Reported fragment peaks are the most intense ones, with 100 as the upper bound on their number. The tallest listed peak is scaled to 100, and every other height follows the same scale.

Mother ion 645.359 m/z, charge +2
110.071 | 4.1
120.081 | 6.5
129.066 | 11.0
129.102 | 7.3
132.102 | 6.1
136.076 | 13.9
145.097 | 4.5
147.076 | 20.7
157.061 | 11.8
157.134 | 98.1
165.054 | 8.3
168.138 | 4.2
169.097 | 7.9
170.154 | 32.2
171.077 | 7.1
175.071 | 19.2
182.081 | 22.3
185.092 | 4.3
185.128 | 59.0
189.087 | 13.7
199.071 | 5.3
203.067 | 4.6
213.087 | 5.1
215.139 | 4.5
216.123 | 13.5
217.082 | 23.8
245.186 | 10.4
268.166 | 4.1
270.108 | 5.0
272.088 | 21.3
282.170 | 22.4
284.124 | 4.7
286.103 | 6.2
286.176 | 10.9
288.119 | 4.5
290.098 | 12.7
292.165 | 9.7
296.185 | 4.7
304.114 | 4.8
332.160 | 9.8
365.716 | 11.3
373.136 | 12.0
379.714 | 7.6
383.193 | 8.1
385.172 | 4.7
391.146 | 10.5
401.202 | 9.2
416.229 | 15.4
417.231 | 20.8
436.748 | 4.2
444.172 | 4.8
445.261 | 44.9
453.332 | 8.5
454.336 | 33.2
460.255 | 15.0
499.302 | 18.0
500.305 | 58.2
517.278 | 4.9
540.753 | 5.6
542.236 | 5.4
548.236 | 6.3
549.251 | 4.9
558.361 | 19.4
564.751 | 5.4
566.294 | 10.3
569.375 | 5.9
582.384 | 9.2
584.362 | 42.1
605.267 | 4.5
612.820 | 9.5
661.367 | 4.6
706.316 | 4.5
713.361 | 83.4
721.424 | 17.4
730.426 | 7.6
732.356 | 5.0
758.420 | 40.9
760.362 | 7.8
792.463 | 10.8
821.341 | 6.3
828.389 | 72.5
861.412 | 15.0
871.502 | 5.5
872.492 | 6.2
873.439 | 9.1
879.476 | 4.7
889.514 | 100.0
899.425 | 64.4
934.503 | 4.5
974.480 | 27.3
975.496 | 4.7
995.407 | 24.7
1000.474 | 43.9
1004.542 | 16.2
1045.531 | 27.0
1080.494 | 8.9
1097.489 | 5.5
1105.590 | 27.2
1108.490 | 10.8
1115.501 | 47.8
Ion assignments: {"y1 +L": 132.102, "y2 +I": 245.186, "y5 +KGQ": 558.361, "y6 +Y": 721.424, "y7 +A": 792.463, "y8 +P": 889.514, "y8^2": 445.261, "y9 +D": 1004.542, "y10 +T": 1105.590, "b2 +AI": 185.128, "b3 +T": 286.176, "b4 +D": 401.202, "b7 +PAY": 732.356, "b10 +KGQ": 1045.531, "y8-NH3": 872.492, "y8-NH3^2": 436.748, "b3-H2O": 268.166, "b4-H2O": 383.193, "a2": 157.134, "internal-DPA": 284.124, "internal-PAY": 332.160, "internal-TDPA": 385.172, "internal-PAYK": 460.255, "internal-PAYKG": 517.278, "Y immonium": 136.076}
Candidate sequences:
1. AITDPAYKGQIL (99%)
Modified residues: none | Elemental formula: C59H96N14O18 | Calculated mass: 1288.7027 Da | Observed mass: 1288.703 Da | Order not shown by the fragments: A1-I2, K8-Q10

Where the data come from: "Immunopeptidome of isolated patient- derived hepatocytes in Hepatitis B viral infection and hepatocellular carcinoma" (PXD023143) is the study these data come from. Biological source: Homo sapiens. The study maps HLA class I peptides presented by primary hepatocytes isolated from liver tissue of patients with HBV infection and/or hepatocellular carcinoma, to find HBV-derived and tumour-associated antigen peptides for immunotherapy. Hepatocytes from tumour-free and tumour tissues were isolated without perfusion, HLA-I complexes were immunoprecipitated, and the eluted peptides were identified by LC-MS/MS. Recorded for this sample: extract: HLA-I bound peptides (immunoprecipitation). Measurement was carried out with no protease digestion. Fragmentation: HCD; instrument: Orbitrap Fusion Lumos.